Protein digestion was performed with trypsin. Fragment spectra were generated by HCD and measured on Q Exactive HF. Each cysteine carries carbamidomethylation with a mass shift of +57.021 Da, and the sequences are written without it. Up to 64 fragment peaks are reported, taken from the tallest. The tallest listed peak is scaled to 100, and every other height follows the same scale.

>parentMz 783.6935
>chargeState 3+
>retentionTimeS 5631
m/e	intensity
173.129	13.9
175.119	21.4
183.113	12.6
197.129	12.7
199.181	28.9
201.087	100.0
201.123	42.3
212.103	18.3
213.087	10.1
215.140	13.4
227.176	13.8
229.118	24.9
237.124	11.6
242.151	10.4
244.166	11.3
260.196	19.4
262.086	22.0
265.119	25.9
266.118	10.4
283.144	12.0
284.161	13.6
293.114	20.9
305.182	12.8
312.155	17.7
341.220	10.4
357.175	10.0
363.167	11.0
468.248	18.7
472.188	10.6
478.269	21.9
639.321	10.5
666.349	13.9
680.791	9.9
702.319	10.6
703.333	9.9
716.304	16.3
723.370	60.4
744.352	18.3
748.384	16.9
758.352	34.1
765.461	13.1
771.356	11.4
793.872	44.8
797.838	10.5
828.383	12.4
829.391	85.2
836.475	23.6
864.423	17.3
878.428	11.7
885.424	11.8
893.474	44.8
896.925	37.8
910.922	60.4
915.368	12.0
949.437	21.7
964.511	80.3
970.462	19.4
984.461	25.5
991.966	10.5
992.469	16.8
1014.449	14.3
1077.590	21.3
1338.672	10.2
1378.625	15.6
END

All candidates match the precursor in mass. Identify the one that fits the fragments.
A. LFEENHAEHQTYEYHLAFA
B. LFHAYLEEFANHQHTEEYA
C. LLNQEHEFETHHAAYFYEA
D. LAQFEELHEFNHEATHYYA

Option C. Series b and y, matched ions: 1 for A, 1 for B, 8 for C and 1 for D.

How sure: firm, 99%
Explained peaks: [(201.087, "y2-H2O"), (829.391, "b14++"), (910.922, "b15++"), (793.872, "b13++"), (758.352, "b12++"), (199.181, "a2"), (984.461, "b16++"), (864.423, "b7"), (227.176, "b2"), (341.220, "b3")]